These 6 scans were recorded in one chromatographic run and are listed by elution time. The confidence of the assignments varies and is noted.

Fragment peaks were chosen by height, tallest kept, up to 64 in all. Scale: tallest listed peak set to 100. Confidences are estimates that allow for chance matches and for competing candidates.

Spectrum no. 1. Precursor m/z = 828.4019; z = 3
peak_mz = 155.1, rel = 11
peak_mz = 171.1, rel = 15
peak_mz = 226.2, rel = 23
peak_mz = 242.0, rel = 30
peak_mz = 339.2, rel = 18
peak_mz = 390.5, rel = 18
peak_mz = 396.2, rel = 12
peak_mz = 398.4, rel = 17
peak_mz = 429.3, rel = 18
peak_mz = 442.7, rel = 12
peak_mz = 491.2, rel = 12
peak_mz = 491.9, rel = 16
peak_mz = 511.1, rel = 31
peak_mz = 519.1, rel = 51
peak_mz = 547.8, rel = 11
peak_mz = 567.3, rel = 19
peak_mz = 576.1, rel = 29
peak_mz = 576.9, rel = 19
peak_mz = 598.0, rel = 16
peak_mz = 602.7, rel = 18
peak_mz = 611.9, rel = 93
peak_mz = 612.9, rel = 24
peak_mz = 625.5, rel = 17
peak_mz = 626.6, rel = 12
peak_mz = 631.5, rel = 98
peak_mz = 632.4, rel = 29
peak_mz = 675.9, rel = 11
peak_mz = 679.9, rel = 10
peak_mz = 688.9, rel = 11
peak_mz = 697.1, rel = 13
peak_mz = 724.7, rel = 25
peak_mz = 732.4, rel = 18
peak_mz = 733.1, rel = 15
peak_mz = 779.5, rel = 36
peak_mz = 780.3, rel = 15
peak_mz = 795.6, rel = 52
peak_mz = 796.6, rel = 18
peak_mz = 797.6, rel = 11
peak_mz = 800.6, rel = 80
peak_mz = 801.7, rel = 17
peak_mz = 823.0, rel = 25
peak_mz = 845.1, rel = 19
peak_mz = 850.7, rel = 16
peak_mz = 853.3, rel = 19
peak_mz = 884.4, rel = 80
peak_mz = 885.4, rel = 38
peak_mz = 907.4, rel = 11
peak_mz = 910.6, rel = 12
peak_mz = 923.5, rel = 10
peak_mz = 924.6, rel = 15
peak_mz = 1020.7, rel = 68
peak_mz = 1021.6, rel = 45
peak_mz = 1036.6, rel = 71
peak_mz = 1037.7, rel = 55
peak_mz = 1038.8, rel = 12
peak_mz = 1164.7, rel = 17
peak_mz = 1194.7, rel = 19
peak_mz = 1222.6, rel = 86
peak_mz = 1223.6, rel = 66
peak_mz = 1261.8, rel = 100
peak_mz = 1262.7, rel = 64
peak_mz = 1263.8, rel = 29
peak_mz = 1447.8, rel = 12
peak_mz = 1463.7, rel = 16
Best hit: GATGDIFGAEN[+0.9840]GAPGEQGLQGLTGHK (25%); else GATGDIFGAENGAPGEQGLQGLTGHK as its M+1 isotope (25%)
Deamidation and a 13C precursor both add about 1 Da.
Peaks accounted for for the leading candidate:
y3²⁺ 171.1
y8 853.3
y9 910.6
y14²⁺ 697.1

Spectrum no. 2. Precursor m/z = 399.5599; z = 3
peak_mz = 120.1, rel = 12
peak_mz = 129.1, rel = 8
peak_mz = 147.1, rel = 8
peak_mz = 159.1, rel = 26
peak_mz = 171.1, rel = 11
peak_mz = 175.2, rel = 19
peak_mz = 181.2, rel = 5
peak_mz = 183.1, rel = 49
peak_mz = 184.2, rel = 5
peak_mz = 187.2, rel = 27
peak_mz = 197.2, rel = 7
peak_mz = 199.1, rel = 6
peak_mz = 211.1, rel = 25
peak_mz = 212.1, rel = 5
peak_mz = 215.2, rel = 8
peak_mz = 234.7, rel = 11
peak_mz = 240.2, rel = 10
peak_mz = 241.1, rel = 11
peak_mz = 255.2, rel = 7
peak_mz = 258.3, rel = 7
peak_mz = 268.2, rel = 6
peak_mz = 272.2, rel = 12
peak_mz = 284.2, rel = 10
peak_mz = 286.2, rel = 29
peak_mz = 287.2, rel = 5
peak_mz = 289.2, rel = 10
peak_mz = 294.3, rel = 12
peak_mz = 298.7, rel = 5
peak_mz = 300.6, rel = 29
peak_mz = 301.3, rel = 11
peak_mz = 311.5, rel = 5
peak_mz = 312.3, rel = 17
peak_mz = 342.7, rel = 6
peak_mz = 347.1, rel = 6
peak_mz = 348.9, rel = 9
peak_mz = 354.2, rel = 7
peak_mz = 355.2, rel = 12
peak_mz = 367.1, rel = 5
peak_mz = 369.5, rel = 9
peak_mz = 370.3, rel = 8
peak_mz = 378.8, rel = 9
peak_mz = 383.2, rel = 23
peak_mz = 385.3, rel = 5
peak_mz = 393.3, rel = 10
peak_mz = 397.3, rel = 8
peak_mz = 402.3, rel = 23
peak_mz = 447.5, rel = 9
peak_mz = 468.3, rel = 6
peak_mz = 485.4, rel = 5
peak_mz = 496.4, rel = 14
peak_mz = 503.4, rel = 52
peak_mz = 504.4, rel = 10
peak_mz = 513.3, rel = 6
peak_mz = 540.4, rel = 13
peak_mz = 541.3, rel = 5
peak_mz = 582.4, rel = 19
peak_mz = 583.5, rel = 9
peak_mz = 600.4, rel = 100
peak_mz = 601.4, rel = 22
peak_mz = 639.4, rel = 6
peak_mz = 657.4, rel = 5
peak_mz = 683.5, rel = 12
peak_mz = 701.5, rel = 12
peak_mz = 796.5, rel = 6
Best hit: N[+0.9840]AVPITPTLNR (98%)
Modified residues: deamidation on N1; Calculated monoisotopic mass: 1195.6561 Da; Mass error: +1.5 ppm; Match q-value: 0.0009
Peaks accounted for:
y1 175.2
y2 289.2
y3 402.3
y4 503.4
y5 600.4
y5²⁺ 300.6
y6 701.5
b2 187.2
b3 286.2
b4 383.2
b5 496.4
y2-NH3 272.2
y3-NH3 385.3
y4-H2O 485.4
y5-H2O 582.4
y8-H2O²⁺ 447.5
b3-H2O 268.2
a2 159.1
a3 258.3
y4+i 504.4
y5-H2O+i 583.5
y5+i 601.4

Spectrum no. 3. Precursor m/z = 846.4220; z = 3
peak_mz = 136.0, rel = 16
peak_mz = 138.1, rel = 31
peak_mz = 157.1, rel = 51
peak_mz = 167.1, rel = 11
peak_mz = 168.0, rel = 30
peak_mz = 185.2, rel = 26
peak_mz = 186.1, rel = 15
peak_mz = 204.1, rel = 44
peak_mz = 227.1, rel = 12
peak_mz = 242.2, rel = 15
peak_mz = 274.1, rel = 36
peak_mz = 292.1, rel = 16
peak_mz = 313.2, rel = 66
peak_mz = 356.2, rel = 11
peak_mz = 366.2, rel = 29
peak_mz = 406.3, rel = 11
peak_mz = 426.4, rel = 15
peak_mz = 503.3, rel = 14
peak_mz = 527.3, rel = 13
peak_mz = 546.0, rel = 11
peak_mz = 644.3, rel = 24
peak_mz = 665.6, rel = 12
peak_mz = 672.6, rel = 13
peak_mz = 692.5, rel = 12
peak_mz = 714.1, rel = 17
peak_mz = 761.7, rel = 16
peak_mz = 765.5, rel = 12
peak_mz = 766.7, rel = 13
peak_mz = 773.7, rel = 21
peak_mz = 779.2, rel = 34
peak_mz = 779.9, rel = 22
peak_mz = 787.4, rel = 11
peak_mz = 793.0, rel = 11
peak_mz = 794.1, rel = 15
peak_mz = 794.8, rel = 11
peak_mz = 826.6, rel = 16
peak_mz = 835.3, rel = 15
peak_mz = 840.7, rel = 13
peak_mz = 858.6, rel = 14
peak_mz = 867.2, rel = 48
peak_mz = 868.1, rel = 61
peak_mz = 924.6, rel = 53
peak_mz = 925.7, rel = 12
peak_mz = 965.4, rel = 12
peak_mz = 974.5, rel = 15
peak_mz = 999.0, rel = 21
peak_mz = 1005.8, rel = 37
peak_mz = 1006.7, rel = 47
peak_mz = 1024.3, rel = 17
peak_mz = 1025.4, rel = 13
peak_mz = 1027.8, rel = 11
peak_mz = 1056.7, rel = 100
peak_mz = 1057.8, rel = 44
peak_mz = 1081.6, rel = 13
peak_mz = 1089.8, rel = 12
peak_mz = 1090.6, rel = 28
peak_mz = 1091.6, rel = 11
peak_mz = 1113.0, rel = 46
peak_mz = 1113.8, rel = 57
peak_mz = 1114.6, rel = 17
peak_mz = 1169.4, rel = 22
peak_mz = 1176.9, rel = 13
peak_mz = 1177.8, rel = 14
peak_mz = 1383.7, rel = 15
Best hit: AIQLTYNPDESSKPN[+0.9840]M[+15.9949]IDAATLK (75%); else AIQLTYN[+0.9840]PDESSKPNM[+15.9949]IDAATLK (5%)
The doubt is over which residue is modified.
Peaks accounted for for the leading candidate:
y5 503.3
y10 1090.6
y10²⁺ 546.0
y14²⁺ 761.7
y16²⁺ 867.2
y17²⁺ 924.6
y18²⁺ 1005.8
y19²⁺ 1056.7
y20²⁺ 1113.0
b2 185.2
b3 313.2
b4 426.4
b5 527.3
y2-H2O 242.2
y16-H2O²⁺ 858.6
b2-H2O 167.1
b6-H2O 672.6
b7-NH3 787.4
a2 157.1
precursor-H2O³⁺ 840.7
Imm-Y 136.0
y10+i 1091.6

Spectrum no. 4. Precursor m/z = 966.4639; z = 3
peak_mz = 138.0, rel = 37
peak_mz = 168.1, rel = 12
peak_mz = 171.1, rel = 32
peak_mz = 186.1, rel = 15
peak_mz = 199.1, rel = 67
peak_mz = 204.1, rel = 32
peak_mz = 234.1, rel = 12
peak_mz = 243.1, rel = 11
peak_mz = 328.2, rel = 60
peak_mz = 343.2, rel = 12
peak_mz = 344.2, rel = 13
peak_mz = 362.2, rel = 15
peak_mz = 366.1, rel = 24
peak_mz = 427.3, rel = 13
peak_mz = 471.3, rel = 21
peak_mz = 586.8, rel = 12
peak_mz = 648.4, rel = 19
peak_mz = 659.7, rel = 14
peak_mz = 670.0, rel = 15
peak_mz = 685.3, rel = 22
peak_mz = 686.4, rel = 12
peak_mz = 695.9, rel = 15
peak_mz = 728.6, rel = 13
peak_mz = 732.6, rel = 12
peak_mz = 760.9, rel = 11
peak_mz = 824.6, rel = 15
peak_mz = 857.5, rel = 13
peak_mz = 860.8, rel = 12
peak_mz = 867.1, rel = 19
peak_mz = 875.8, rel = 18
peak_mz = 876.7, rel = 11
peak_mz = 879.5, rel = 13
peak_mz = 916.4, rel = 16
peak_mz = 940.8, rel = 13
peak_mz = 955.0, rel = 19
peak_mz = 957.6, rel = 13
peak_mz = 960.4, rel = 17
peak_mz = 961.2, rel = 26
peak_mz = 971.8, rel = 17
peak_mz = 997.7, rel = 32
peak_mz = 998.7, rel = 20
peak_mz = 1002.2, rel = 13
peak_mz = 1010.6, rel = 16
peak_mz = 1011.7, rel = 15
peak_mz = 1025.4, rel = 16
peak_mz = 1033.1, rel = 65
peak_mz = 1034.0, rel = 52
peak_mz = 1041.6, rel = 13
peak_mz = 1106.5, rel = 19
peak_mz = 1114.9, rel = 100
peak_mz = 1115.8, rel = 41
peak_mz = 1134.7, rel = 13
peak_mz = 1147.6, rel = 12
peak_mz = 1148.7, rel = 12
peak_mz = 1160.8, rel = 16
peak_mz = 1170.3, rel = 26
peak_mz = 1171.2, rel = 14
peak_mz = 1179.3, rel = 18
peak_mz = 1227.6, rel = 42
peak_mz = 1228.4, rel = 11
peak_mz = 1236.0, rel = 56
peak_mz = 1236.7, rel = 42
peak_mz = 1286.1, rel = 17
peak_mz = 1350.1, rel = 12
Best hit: VVEVNQYANEC[+57.0215]AEEN[+0.9840]HPDLPLIQSK (25%); else VVEVNQYANEC[+57.0215]AEENHPDLPLIQSK as its M+1 isotope (25%); else VVEVN[+0.9840]QYANEC[+57.0215]AEENHPDLPLIQSK (15%); else VVEVNQYAN[+0.9840]EC[+57.0215]AEENHPDLPLIQSK (10%)
Peaks accounted for for the leading candidate:
y2 234.1
y3 362.2
y6 685.3
y6²⁺ 343.2
y9 1010.6
y10 1147.6
y13²⁺ 760.9
y16²⁺ 940.8
y17²⁺ 997.7
y18²⁺ 1033.1
y19²⁺ 1114.9
y20²⁺ 1179.3
y21²⁺ 1236.0
y21³⁺ 824.6
y22³⁺ 857.5
y23²⁺ 1350.1
b2 199.1
b3 328.2
b4 427.3
b15²⁺ 875.8
y3-H2O 344.2
b18-H2O²⁺ 1041.6
a2 171.1
y6+i 686.4

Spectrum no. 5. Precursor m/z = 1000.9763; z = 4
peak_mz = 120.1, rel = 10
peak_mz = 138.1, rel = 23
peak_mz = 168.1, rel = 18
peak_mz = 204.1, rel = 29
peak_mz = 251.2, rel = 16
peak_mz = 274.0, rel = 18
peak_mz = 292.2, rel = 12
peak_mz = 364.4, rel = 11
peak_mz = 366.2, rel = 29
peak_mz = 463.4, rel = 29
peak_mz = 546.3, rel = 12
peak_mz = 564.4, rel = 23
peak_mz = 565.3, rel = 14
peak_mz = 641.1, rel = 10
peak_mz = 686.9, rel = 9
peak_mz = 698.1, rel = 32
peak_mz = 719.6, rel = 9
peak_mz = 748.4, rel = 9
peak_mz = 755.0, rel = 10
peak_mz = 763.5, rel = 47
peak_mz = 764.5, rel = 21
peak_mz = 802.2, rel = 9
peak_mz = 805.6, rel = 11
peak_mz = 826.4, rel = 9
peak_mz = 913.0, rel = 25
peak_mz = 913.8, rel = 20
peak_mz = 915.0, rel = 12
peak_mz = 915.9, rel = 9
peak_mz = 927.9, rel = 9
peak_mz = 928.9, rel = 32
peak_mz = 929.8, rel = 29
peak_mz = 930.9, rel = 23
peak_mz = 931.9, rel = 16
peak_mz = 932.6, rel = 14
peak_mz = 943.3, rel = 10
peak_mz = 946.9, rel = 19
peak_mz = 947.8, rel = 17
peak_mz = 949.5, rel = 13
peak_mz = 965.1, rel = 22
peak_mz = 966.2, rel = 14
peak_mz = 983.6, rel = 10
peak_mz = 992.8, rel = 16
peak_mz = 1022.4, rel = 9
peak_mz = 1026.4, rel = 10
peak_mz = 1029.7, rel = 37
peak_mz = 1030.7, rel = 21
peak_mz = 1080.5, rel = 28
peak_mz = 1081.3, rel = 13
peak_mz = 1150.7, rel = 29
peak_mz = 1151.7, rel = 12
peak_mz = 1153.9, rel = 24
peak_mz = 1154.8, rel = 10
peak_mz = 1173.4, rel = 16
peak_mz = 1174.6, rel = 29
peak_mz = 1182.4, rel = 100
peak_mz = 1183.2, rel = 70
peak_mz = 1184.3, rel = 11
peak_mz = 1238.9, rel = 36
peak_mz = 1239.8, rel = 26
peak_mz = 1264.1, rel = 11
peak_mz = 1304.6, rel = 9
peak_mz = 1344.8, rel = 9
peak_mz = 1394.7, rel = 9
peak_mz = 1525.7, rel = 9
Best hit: HLIVTPSGC[+57.0215]GEQ[+0.9840]NMIGM[+15.9949]TPTVIAVHYLDETEQWEK (50%); else HLIVTPSGC[+57.0215]GEQN[+0.9840]MIGM[+15.9949]TPTVIAVHYLDETEQWEK (45%)
The doubt is over which residue is modified.
Peaks accounted for for the leading candidate:
y5 719.6
y7 949.5
y17²⁺ 1029.7
y17³⁺ 686.9
y18²⁺ 1080.5
y19²⁺ 1153.9
y20²⁺ 1182.4
y21²⁺ 1238.9
y21³⁺ 826.4
y22²⁺ 1304.6
b2 251.2
b3 364.4
b4 463.4
b5 564.4
b7 748.4
b8 805.6
b10 1022.4
b12²⁺ 641.1
b13 1394.7
b13²⁺ 698.1
b14 1525.7
b14²⁺ 763.5
b5-H2O 546.3
b17-H2O²⁺ 913.0

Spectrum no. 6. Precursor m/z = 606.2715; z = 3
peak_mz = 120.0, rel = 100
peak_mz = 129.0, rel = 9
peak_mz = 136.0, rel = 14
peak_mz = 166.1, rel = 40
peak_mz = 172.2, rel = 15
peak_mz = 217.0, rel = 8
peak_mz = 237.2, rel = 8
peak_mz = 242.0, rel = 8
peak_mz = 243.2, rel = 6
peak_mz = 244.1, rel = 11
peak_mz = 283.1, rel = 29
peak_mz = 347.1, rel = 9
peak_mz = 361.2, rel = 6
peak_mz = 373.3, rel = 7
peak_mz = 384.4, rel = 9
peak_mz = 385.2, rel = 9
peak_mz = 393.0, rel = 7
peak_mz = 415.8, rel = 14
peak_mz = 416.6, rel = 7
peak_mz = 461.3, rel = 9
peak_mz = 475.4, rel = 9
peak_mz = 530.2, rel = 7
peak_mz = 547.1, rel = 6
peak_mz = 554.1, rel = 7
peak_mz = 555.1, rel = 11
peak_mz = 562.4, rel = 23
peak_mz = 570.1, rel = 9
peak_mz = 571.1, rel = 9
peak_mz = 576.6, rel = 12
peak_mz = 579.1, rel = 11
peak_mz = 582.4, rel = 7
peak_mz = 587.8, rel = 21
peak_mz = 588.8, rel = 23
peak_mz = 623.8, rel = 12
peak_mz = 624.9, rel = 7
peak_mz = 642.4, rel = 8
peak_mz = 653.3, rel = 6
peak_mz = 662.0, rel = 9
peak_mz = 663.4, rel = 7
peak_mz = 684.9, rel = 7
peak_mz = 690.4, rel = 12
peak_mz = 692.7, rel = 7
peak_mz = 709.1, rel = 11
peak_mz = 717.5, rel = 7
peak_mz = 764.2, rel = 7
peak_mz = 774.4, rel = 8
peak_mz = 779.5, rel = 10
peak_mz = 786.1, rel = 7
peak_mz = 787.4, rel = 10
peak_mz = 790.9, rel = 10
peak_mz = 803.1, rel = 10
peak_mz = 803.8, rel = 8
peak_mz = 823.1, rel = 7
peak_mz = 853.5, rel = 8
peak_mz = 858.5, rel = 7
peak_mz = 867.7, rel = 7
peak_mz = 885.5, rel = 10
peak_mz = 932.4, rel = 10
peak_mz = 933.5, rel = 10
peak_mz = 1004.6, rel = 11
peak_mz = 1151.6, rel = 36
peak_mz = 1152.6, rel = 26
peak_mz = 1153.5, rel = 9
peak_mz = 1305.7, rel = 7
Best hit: AGEDPHSFYFPGQFAF (99%)
Modified residues: none; Calculated monoisotopic mass: 1815.7893 Da; Mass error: +1.9 ppm; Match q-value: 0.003
Peaks accounted for:
y1 166.1
y2 237.2
y3 384.4
b2 129.0
b4 373.3
b9 1004.6
b10 1151.6
b10²⁺ 576.6
b12 1305.7
b12²⁺ 653.3
b13²⁺ 717.5
b14²⁺ 790.9
Imm-F 120.0
Imm-Y 136.0
b10+i 1152.6

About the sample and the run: This sample is of Homo sapiens origin. Sample details: material: neuron-derived exosomes from blood plasma; extract: L1CAM immunocapture, S-trap tryptic digest. Cleavage enzyme: trypsin. Precursors were fragmented using HCD; instrument: Orbitrap Fusion. Fragments were measured at unit resolution, so match them within 0.5 m/z.